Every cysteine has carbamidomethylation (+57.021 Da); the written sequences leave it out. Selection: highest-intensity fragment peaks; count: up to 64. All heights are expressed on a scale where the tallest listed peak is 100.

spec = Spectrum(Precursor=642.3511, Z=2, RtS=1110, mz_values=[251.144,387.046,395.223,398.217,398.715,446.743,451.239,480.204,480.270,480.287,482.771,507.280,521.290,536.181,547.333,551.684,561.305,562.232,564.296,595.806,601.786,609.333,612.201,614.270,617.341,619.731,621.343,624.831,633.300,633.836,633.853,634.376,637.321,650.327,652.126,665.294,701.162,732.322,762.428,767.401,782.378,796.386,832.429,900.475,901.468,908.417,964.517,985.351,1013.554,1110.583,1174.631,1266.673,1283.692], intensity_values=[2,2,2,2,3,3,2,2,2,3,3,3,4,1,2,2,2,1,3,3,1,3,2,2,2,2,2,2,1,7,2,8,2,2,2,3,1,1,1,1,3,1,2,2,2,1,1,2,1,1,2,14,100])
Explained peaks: 650.327 -> y5, 900.475 -> y7 +HI, 1013.554 -> y8 +I, 507.280 -> y8(2+), 564.296 -> y9(2+) +N, 521.290 -> b4, 634.376 -> b5 +I, 762.428 -> b6 +Q, 633.300 -> y5-17, 1110.583 -> y9-17, 617.341 -> b5-17, 633.836 -> precursor-17(2+), 1283.692 -> precursor
ID: RNIHIQEAFR (0.99)
Mods: none | Mass error: -1.4 ppm | Intensity explained: 59%

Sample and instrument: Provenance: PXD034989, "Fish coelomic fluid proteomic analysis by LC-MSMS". The protease here was trypsin. MS used: timsTOF Pro.